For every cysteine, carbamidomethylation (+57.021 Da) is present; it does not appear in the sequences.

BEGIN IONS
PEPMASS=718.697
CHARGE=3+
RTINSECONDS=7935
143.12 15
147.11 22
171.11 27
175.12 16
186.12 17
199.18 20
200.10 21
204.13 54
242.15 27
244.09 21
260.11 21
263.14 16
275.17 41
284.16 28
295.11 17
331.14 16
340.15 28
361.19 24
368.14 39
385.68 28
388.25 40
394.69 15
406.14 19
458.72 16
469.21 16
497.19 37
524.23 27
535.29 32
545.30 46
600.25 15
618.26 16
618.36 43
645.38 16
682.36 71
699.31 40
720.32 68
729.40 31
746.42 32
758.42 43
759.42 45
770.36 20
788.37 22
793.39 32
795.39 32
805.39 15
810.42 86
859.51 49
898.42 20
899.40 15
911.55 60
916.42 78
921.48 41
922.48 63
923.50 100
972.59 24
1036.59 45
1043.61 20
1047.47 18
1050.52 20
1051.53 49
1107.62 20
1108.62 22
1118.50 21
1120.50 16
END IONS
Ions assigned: 147.11: y1, 204.13: y2, 275.17: y3, 388.25: y4, 535.29: y5, 682.36: y6, 810.42: y7, 923.50: y8, 1036.59: y9, 1107.62: y10, 171.11: b2, 916.42: b9, 1047.47: b10, 1118.50: b11, 186.12: y2-H2O, 618.36: y6-CH4SO, 793.39: y7-NH3, 859.51: y8-CH4SO, 972.59: y9-CH4SO, 699.31: b7-H2O, 770.36: b8-H2O, 898.42: b9-H2O, 899.40: b9-NH3, 143.12: a2, 242.15: internal-LAG, 331.14: internal-AMQ, 1108.62: y10 isotope
Proposed peptide: VAMQDATAQMALLQFM(ox)LAGK
How sure: confident, 99%
PTMs: oxidation on M16; Chemical formula: C93H156N24O28S3; Calculated monoisotopic mass: 2153.0683 Da; Intensity explained: 48%; Bonds covered: 12 of 19; Measured neutral mass: 2153.069 Da

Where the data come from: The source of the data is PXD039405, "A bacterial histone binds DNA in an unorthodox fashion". Sample details: organism: Bdellovibrio bacteriovorus; material: cells; extract: whole cell extract; method: Q Exactive, HCD, 120 min gradient. The enzyme used for digestion was trypsin. Ion dissociation was performed by HCD.